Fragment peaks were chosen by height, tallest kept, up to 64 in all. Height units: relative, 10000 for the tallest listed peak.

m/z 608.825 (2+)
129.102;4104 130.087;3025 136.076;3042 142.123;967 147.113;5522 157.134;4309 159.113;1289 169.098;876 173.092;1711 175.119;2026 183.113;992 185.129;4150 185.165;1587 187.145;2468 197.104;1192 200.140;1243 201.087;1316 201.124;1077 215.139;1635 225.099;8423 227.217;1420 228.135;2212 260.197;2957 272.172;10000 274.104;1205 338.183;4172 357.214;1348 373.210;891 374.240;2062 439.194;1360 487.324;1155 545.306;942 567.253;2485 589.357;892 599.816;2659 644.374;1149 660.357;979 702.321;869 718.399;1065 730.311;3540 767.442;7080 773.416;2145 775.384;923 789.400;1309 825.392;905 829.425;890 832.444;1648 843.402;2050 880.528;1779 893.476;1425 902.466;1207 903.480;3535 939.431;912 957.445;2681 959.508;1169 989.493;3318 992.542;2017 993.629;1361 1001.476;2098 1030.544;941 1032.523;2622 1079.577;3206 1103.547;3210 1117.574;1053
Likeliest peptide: VSAGLESESPLK, 0.99
PTMs: none
Formula: C52H89N13O20
Theoretical neutral mass: 1215.6347 Da
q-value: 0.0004
Order not shown by the fragments: G4-L5, S7-P10
Fragment annotation:
- 129.102: y1-H2O
- 130.087: y1-NH3
- 147.113: y1
- 159.113: a2
- 169.098: b2-H2O
- 260.197: y2
- 599.816: p-H2O++
- 660.357: y6
- 789.400: y7
- 957.445: b10
- 959.508: y9
- 1030.544: y10
- 1117.574: y11
Another precursor seems to contribute: INSEEVEQLR, charge 2, m/z 608.81; its peaks: y1 175.119, b2 228.135, y4 545.306, y5 644.374, y6 773.416, y7 902.466, y8 989.493

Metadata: Biological source: Danio rerio. Anti-GFP agarose immunoprecipitation from oocyte or embryo lysates, on-bead tryptic digestion; nanoLC (PepMap C18, 120 min gradient) on Orbitrap Exploris 480 or Orbitrap Eclipse with FAIMS, data-dependent acquisition. The peptides come from proteins digested with trypsin. Fragmentation method: HCD.